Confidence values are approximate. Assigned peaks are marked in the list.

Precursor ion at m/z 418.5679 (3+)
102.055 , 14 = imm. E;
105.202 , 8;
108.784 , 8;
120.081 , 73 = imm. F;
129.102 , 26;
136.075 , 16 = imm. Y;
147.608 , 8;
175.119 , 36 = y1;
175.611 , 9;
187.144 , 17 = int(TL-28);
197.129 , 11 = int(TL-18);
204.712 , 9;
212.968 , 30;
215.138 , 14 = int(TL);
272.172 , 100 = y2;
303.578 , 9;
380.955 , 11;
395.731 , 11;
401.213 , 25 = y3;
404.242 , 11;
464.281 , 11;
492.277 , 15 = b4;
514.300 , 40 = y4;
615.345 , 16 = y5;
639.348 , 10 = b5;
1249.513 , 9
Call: KIYSFTLEPR
Reliability: 99%
Chemical formula: C59H92N14O16
Precursor error: +0.2 ppm
Bonds covered: 6 of 9
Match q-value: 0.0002

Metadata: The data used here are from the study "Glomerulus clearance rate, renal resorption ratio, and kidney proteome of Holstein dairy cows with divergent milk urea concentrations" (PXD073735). Sample: Bos taurus. Experimental condition: strain: German Holstein; material: kidney cortex and medulla; medium: total mixed ration, 15% crude protein. The digestion used trypsin. MS instrument: Q Exactive HF.